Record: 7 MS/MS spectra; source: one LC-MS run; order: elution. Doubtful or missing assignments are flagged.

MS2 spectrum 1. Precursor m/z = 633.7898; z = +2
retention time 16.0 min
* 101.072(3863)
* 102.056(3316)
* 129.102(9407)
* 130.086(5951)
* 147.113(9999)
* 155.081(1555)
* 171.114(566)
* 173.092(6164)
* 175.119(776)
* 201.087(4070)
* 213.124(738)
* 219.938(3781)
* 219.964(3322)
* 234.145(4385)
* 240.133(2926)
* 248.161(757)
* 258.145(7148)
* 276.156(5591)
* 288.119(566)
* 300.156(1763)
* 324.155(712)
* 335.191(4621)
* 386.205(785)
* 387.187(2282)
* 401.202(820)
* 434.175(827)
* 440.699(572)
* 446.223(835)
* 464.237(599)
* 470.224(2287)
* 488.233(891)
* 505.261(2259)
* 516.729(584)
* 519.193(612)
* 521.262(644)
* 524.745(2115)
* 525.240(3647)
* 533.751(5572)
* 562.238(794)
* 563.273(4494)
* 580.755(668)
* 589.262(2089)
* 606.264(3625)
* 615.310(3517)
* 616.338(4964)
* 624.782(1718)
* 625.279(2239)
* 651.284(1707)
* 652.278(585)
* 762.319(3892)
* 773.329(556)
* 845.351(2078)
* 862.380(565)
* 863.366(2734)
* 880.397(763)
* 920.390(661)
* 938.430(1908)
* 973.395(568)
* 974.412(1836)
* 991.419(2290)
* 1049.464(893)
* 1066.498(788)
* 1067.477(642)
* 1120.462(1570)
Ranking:
- AEQD(-h2o)HAQTQEK | 0.75
Interpreted peaks: immonium Q = 101.072 | immonium E = 102.056 | y1-H2O = 129.102 | y1-NH3 = 130.086 | y1 = 147.113 | a2 = 173.092 | b2 = 201.087 | y2-H2O = 258.145 | y2 = 276.156 | y3-H2O = 386.205 | y3-NH3 = 387.187 | y4-NH3 = 488.233 | y4 = 505.261 | y9-H2O++ = 524.745 | y9-NH3++ = 525.240 | y9++ = 533.751 | y10-H2O++ = 589.262 | y5-H2O = 615.310 | precursor-H2O++ = 624.782 | precursor-NH3++ = 625.279 | b7 = 762.319 | b8-H2O = 845.351 | b8 = 863.366 | y8 = 938.430 | b9-NH3 = 974.412 | b9 = 991.419 | y9-NH3 = 1049.464 | y9 = 1066.498 | b10 = 1120.462

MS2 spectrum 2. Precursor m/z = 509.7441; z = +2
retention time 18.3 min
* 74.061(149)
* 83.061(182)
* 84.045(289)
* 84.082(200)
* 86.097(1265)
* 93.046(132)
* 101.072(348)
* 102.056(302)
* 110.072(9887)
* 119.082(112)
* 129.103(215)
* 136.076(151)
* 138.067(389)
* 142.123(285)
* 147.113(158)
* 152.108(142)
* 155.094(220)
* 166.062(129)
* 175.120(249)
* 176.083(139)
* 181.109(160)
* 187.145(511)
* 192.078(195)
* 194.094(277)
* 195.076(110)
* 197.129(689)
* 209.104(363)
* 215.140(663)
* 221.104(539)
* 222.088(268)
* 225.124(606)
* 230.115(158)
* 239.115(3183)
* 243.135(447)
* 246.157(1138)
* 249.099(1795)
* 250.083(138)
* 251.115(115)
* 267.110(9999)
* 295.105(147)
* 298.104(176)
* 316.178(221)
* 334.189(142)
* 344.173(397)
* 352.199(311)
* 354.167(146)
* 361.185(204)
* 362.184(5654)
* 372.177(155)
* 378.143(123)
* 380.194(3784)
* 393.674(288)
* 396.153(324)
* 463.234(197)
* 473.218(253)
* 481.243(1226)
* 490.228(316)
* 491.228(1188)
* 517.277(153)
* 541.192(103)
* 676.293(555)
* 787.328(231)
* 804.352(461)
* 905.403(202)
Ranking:
- LTQE(cam)EDAR | 0.40
Interpreted peaks: immonium T = 74.061 | immonium E-H2O = 84.045 | immonium L/I = 86.097 | immonium Q = 101.072 | immonium E = 102.056 | y1 = 175.120 | a2 = 187.145 | b2-H2O = 197.129 | b2 = 215.140 | y2 = 246.157 | y3 = 361.185 | y6-H2O++ = 393.674 | y4 = 490.228 | y5 = 676.293 | y6-NH3 = 787.328 | y6 = 804.352 | y7 = 905.403

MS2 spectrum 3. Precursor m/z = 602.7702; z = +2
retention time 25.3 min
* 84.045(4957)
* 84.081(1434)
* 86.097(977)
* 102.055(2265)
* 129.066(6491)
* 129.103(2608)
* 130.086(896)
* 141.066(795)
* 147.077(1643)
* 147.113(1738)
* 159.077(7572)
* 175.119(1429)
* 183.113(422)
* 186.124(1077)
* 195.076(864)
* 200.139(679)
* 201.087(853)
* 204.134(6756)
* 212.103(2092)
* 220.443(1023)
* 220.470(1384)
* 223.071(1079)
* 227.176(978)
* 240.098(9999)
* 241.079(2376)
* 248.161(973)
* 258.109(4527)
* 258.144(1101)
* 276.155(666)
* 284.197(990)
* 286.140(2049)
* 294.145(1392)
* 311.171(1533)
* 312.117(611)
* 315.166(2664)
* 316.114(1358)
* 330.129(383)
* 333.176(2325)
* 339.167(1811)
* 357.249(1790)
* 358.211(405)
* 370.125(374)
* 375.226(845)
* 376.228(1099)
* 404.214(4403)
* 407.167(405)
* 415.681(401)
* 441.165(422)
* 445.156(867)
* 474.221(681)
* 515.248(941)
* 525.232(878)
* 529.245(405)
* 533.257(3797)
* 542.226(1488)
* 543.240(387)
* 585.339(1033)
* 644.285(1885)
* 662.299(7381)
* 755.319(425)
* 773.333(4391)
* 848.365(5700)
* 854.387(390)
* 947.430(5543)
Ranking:
- EQVE(cam)EEAEGK | 0.90
Order not shown by the fragments: E1-Q2
Interpreted peaks: immonium E-H2O = 84.045 | immonium K-NH3 = 84.081 | a1 = 102.055 | y1-H2O = 129.103 | y1-NH3 = 130.086 | y1 = 147.113 | y2-H2O = 186.124 | internal-EA = 201.087 | y2 = 204.134 | b2-H2O = 240.098 | b2-NH3 = 241.079 | b2 = 258.109 | internal-VE(cam)-CO = 258.144 | internal-VE(cam) = 286.140 | internal-EEA-H2O = 312.117 | y3-H2O = 315.166 | internal-E(cam)E = 316.114 | internal-EEA = 330.129 | y3 = 333.176 | b3-H2O = 339.167 | y4 = 404.214 | y7-H2O++ = 415.681 | internal-E(cam)EE = 445.156 | y8++ = 474.221 | y5-H2O = 515.248 | b4-H2O = 525.232 | y9-H2O++ = 529.245 | y5 = 533.257 | b4 = 543.240 | y6-H2O = 644.285 | y6 = 662.299 | y7 = 848.365 | y8 = 947.430

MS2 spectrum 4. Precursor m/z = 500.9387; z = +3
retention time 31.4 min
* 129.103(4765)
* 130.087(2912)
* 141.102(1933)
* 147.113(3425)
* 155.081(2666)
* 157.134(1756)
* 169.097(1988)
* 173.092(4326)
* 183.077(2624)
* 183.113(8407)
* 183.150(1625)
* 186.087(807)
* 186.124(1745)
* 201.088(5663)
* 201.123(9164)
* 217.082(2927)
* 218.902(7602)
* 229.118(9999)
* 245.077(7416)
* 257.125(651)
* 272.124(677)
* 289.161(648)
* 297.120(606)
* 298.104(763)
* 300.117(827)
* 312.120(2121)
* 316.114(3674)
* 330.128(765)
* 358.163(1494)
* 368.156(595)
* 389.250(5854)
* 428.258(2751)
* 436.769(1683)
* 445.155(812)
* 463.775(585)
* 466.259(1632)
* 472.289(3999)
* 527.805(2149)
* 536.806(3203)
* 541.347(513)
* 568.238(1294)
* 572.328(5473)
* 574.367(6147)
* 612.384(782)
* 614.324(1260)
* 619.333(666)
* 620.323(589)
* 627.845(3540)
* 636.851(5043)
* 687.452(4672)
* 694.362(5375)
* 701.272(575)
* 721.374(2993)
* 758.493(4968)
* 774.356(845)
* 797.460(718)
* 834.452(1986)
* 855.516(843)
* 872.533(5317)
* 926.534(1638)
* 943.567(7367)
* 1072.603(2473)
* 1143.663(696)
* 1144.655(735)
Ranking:
- LDEAEANALK(cam)GGKK | 0.70
Interpreted peaks: y1-H2O = 129.103 | y1-NH3 = 130.087 | y1 = 147.113 | internal-EA-CO = 173.092 | internal-EA-H2O = 183.077 | internal-AN = 186.087 | internal-GK = 186.124 | internal-EA = 201.088 | a2 = 201.123 | internal-DE-CO = 217.082 | b2 = 229.118 | internal-DE = 245.077 | internal-ANA = 257.125 | internal-AEA = 272.124 | internal-DEA-H2O = 298.104 | internal-EAE-H2O = 312.120 | internal-DEA = 316.114 | internal-EAE = 330.128 | b3 = 358.163 | y4 = 389.250 | y8-NH3++ = 428.258 | y8++ = 436.769 | internal-DEAE = 445.155 | y9-NH3++ = 463.775 | y9++ = 472.289 | y10-H2O++ = 527.805 | y10++ = 536.806 | y11++ = 572.328 | y5 = 574.367 | y12-H2O++ = 627.845 | y12++ = 636.851 | y6 = 687.452 | y13++ = 694.362 | y7 = 758.493 | y8 = 872.533 | y9-NH3 = 926.534 | y9 = 943.567 | y10 = 1072.603

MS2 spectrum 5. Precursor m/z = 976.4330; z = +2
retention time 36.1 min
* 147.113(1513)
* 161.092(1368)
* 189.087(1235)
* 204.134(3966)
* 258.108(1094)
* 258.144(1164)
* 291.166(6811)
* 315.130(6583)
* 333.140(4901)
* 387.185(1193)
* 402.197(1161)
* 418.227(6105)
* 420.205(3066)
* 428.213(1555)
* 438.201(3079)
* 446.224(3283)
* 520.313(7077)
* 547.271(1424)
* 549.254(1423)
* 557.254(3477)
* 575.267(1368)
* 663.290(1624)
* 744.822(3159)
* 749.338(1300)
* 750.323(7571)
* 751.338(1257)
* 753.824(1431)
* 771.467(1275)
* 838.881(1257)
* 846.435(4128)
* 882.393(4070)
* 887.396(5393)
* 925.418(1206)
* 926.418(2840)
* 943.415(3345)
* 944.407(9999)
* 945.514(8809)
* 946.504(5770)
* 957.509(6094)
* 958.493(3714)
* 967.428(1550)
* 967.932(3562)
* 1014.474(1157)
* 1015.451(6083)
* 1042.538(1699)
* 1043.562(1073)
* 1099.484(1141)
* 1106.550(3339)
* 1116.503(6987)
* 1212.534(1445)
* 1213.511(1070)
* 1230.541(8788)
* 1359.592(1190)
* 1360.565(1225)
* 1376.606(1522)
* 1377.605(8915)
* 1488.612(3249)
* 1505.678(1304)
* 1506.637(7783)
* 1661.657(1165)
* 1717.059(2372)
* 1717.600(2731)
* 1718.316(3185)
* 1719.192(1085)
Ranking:
- TSSGIEFNTAGHSNQ(deam)ESGK | 0.95
Taxon: Drosophila melanogaster
Order not shown by the fragments: T1-S2
Interpreted peaks: y1 = 147.113 | a2 = 161.092 | b2 = 189.087 | y2 = 204.134 | b3-H2O = 258.108 | internal-SGI = 258.144 | y3 = 291.166 | b4-H2O = 315.130 | b4 = 333.140 | internal-SGIE = 387.185 | y4-H2O = 402.197 | a5 = 418.227 | y4 = 420.205 | b5-H2O = 428.213 | b5 = 446.224 | a6 = 547.271 | y5 = 549.254 | b6-H2O = 557.254 | b6 = 575.267 | y6 = 663.290 | y14-H2O++ = 744.822 | y7 = 750.323 | y14++ = 753.824 | y16++ = 838.881 | y17++ = 882.393 | y8 = 887.396 | y9 = 944.407 | precursor-H2O++ = 967.428 | precursor-NH3++ = 967.932 | y10 = 1015.451 | y11 = 1116.503 | y12-H2O = 1212.534 | y12-NH3 = 1213.511 | y12 = 1230.541 | y13-H2O = 1359.592 | y13-NH3 = 1360.565 | y13 = 1377.605 | y14-H2O = 1488.612 | y14 = 1506.637

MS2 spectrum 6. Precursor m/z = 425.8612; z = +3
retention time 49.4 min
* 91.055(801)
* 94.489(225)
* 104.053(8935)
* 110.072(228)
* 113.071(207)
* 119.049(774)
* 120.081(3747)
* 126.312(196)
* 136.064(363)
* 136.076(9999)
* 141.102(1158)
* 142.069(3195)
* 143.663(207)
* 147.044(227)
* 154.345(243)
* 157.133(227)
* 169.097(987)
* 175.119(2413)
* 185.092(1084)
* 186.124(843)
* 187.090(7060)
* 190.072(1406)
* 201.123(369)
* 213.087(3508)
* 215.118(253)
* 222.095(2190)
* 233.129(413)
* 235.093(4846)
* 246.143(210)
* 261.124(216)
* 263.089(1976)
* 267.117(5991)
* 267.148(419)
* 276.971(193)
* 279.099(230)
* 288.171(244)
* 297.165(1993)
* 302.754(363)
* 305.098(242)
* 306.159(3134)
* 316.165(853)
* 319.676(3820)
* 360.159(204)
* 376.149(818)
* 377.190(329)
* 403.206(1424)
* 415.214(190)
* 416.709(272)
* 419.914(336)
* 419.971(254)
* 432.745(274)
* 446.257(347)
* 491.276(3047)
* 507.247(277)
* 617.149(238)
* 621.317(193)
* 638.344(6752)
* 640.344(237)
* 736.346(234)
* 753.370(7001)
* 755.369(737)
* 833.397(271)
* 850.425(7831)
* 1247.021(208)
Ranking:
- MMYPDFK(cam)MR | 0.75
Interpreted peaks: immonium M = 104.053 | immonium F = 120.081 | immonium Y = 136.076 | y1 = 175.119 | internal-PD-CO = 185.092 | internal-PD = 213.087 | internal-YP-CO = 233.129 | a2 = 235.093 | y3++ = 246.143 | internal-YP = 261.124 | b2 = 263.089 | y2 = 306.159 | y4++ = 319.676 | internal-YPD = 376.149 | y5++ = 377.190 | y6-H2O++ = 416.709 | y3 = 491.276 | y7++ = 507.247 | y4-NH3 = 621.317 | y4 = 638.344 | y5-NH3 = 736.346 | y5 = 753.370 | y6-NH3 = 833.397 | y6 = 850.425

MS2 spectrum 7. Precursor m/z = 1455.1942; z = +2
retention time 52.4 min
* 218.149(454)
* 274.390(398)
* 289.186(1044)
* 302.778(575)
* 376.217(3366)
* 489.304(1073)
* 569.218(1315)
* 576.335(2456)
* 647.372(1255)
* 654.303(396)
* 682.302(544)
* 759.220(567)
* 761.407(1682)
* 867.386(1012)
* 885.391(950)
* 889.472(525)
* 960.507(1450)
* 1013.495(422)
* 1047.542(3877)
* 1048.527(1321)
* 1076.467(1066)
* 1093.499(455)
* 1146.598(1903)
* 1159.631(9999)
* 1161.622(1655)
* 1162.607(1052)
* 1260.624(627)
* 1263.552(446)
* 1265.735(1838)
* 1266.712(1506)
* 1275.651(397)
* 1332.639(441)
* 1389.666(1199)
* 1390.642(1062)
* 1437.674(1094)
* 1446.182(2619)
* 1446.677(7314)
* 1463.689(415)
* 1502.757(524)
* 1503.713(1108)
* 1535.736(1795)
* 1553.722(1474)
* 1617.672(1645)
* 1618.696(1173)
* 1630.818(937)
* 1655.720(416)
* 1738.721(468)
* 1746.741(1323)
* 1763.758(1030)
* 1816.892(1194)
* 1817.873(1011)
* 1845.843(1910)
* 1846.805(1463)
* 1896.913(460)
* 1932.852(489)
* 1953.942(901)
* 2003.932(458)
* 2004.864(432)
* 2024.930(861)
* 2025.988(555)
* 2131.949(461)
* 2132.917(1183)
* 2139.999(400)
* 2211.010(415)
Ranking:
- QAEQELADAHE(cam)QLNEVSAQNASISAAK | 0.85
Order not shown by the fragments: Q1-A7, L13-N14, A26-K27
Interpreted peaks: y2 = 218.149 | y3 = 289.186 | y4 = 376.217 | y5 = 489.304 | b5-NH3 = 569.218 | y6 = 576.335 | y7 = 647.372 | b6-NH3 = 682.302 | y8 = 761.407 | b8-H2O = 867.386 | b8 = 885.391 | y9 = 889.472 | y10 = 960.507 | y11 = 1047.542 | b10-NH3 = 1076.467 | b10 = 1093.499 | y12 = 1146.598 | y13 = 1275.651 | precursor-H2O++ = 1446.182 | precursor-NH3++ = 1446.677 | y15 = 1502.757 | y16 = 1630.818 | b15-NH3 = 1746.741 | b15 = 1763.758 | y17 = 1816.892 | b16-NH3 = 1845.843 | b17-NH3 = 1932.852 | y18 = 1953.942 | b18-NH3 = 2003.932 | b19-NH3 = 2131.949 | y20 = 2139.999

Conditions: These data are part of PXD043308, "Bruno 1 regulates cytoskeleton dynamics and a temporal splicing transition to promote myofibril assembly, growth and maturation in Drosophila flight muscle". The sample originates from Drosophila melanogaster. The study examines how the CELF family RNA-binding protein Bruno 1 (Bru1) controls myofibril assembly, growth and maturation and a developmental splicing transition in Drosophila indirect flight muscle. Whole-proteome label-free mass spectrometry compared control (w1118) and bru1 mutant (bru1M2) flight muscle at 72 h after puparium formation and in 1-day adults, with 4 biological replicates per genotype, alongside mRNA-Seq. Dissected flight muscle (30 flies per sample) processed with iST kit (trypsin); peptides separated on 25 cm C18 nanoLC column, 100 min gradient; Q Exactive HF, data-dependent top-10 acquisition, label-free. Recorded for this sample: material: flight muscle. Digested with trypsin. Fragmentation by HCD; spectra measured on Q Exactive HF.